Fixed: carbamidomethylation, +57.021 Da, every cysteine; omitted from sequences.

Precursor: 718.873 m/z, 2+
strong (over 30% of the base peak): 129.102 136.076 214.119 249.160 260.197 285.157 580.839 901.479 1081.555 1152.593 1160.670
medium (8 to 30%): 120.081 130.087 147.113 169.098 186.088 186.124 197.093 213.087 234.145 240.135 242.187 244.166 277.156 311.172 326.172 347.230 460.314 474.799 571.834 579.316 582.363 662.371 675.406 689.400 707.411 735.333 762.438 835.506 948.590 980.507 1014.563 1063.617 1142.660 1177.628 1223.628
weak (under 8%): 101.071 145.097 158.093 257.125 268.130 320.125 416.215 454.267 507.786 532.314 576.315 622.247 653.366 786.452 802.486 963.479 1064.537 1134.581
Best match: no peptide assigned
Measured neutral mass: 1435.731 Da

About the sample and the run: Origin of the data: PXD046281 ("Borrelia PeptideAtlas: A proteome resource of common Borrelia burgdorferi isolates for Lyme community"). Organism of origin: Borreliella burgdorferi.